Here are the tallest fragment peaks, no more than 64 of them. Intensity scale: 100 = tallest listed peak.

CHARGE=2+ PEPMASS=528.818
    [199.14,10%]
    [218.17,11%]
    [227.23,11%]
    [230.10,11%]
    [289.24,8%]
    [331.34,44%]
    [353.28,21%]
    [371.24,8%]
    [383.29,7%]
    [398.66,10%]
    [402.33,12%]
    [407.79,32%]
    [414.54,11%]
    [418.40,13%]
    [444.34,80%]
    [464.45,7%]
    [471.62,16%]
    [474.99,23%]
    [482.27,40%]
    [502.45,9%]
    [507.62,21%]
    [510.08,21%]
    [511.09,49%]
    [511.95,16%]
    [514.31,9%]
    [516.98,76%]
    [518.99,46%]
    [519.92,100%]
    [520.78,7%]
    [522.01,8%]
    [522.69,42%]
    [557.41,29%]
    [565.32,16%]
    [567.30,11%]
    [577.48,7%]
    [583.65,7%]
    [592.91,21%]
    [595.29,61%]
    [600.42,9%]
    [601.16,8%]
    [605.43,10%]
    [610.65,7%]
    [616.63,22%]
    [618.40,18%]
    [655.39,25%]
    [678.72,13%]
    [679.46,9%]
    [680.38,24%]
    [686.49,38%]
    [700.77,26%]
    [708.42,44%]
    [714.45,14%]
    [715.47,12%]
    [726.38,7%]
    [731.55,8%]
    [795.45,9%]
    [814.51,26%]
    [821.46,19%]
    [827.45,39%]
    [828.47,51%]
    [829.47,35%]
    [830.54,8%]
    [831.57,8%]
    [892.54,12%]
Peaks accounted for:
519.92	p-H2O++
444.34	y4
595.29	b5-H2O
331.34	y3
708.42	b6-H2O
482.27	b4-H2O
686.49	y6
407.79	y7++
557.41	y5
814.51	y7
353.28	b3-H2O
821.46	b7-H2O
892.54	b8-H2O
218.17	y2
371.24	b3
726.38	b6
464.45	y8++
Peptide: EIQEIILAK (confident, 99%)
Cleavages seen: 7 of 8

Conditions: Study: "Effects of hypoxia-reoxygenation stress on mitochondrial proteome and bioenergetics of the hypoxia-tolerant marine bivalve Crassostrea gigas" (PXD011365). Sample origin: Magallana gigas. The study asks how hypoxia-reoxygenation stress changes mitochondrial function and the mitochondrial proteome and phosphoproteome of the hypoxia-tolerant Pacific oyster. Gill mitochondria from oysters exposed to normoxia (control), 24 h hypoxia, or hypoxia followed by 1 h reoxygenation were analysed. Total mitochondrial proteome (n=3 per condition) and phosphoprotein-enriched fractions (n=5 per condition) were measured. Sample conditions: material: gill mitochondria; extract: phosphoprotein-enriched mitochondrial proteins. Digested with trypsin. Fragment masses are of low resolution, good to about 0.5 m/z.